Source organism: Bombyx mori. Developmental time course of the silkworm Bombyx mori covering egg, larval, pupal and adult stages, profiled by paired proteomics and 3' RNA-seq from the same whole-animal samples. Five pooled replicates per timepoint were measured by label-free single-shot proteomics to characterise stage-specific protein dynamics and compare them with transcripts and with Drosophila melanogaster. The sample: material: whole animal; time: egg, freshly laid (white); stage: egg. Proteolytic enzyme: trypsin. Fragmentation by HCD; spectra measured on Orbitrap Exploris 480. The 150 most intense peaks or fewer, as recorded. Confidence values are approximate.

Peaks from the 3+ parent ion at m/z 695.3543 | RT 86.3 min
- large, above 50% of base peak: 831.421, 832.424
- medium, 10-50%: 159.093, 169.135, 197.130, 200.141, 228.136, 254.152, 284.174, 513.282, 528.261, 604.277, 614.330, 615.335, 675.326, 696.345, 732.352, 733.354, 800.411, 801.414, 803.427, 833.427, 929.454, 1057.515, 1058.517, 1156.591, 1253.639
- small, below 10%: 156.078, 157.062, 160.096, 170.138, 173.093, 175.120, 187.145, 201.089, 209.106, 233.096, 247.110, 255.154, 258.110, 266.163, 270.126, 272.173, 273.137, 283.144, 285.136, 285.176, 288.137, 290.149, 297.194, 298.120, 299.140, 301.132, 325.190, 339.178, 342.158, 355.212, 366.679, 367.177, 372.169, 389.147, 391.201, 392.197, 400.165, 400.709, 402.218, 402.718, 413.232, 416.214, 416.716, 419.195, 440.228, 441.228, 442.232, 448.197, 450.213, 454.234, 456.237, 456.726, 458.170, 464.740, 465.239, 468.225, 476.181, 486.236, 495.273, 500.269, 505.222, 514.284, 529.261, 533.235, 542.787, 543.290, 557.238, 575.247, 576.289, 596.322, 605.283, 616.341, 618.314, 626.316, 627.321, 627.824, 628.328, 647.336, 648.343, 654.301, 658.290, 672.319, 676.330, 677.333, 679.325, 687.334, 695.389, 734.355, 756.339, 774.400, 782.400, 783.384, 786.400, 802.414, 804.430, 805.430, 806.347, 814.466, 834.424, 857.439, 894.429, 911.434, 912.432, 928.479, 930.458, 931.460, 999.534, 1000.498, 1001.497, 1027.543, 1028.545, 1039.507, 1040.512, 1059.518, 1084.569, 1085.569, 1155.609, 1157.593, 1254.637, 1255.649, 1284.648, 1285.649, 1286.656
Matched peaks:
- 284.174: y2 +HK
- 355.212: y3 +A
- 513.282: y5 +GT
- 614.330: y6 +T
- 800.411: y7 +W
- 400.709: y7^2+
- 929.454: y8 +E
- 1000.498: y9 +A
- 1057.515: y10 +G
- 1156.591: y11 +V
- 1253.639: y12 +P
- 627.321: y12^2+
- 228.136: b2 +(+57.02)-VA
- 391.201: b3 +Y
- 528.261: b4 +H
- 675.326: b5 +F
- 732.352: b6 +G
- 366.679: b6^2+
- 831.421: b7 +V
- 416.214: b7^2+
- 928.479: b8 +P
- 464.740: b8^2+
- 1027.543: b9 +V
- 1084.569: b10 +G
- 542.787: b10^2+
- 1155.609: b11 +A
- 1284.648: b12 +E
- 266.163: y2-H2O
- 495.273: y5-H2O
- 596.322: y6-H2O
- 782.400: y7-H2O
- 783.384: y7-NH3
- 392.197: y7-NH3^2+
- 1039.507: y10-H2O
- 618.314: y12-H2O^2+
- 200.141: a2
- 500.269: a4
- 647.336: a5
- 803.427: a7
- 169.135: internal VP-CO
- 173.093: internal TA
- 197.130: internal VP
- 201.089: internal AE
- 209.106: internal AH
- 254.152: internal GVP
- 258.110: internal GAE
- 270.126: internal WT-H2O
- 273.137: internal YH-CO
- 285.136: internal HF
- 288.137: internal WT
- 301.132: internal YH
- 325.190: internal PVGA
- 342.158: internal HFG
- 367.177: internal GTAH
- 372.169: internal AYH
- 441.228: internal HFGV
- 454.234: internal PVGAE
- 505.222: internal YHFG
- 159.093: Imm-W
- 160.096: Imm-W iso1
- 170.138: internal VP-CO iso1
- 255.154: internal GVP iso1
- 285.176: y2 iso1
- 416.716: b7^2+ iso1
- 442.232: internal HFGV iso1
- 465.239: b8^2+ iso1
- 514.284: y5 iso1
- 529.261: b4 iso1
- 543.290: b10^2+ iso1
- 615.335: y6 iso1
- 616.341: y6 iso2
- 627.824: y12^2+ iso1
- 628.328: y12^2+ iso2
- 648.343: a5 iso1
- 676.330: b5 iso1
- 677.333: b5 iso2
- 733.354: b6 iso1
- 734.355: b6 iso2
- 801.414: y7 iso1
- 802.414: y7 iso2
- 804.430: a7 iso1
- 805.430: a7 iso2
- 832.424: b7 iso1
- 833.427: b7 iso2
- 834.424: b7 iso3
- 930.458: y8 iso1
- 931.460: y8 iso2
- 1001.497: y9 iso1
- 1028.545: b9 iso1
- 1040.512: y10-H2O iso1
- 1058.517: y10 iso1
- 1059.518: y10 iso2
- 1085.569: b10 iso1
- 1157.593: y11 iso1
- 1254.637: y12 iso1
- 1255.649: y12 iso2
- 1285.649: b12 iso1
- 1286.656: b12 iso2
Plausible peptides:
* (+57.02)-VAYHFGVPVGAEWTGTAHK (75%)
* another sequence or form (25%)